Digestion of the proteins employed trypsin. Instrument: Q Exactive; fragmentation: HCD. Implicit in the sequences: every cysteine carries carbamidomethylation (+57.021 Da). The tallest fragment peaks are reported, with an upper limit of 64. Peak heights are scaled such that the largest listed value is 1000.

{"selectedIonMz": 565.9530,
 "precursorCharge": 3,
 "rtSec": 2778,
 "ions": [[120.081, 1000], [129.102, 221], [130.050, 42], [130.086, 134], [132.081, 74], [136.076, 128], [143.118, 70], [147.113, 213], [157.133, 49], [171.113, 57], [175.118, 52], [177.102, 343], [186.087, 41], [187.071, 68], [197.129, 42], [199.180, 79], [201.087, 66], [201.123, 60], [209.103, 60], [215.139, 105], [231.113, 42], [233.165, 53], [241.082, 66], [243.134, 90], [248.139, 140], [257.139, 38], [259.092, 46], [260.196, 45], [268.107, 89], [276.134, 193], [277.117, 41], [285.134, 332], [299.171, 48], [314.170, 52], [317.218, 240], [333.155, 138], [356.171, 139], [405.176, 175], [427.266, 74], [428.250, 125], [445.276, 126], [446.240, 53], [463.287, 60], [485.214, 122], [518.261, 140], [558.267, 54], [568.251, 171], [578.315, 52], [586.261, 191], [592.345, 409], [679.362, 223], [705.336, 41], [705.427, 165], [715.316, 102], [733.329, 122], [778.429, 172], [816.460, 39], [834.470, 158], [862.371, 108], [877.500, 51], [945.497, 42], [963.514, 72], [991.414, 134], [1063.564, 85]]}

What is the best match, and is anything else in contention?
#1 FHAETFEELFQGIK	very strong

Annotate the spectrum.
120.081 → immonium F
129.102 → y1-H2O
130.086 → y1-NH3
143.118 → internal GI-CO
147.113 → y1
171.113 → internal GI
186.087 → internal QG
201.087 → internal AE
209.103 → internal HA
215.139 → internal EL-CO
241.082 → internal EE-H2O
243.134 → internal EL
248.139 → internal FQ-CO
257.139 → a2
259.092 → internal EE
260.196 → y2
276.134 → internal FQ
277.117 → internal FE
285.134 → b2
299.171 → internal QGI
317.218 → y3
333.155 → internal FQG
356.171 → b3
427.266 → y4-H2O
428.250 → y4-NH3
445.276 → y4
446.240 → internal LFQG
485.214 → b4
518.261 → internal ELFQ
558.267 → a5
568.251 → b5-H2O
586.261 → b5
592.345 → y5
705.336 → a6
705.427 → y6
715.316 → b6-H2O
733.329 → b6
816.460 → y7-H2O
834.470 → y7
862.371 → b7
945.497 → y8-H2O
963.514 → y8
991.414 → b8

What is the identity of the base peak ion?
m/z 120.081 is due to immonium F, that is, the immonium ion of phenylalanine.

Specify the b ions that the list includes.
b2, b3, b4, b5, b6, b7 and b8.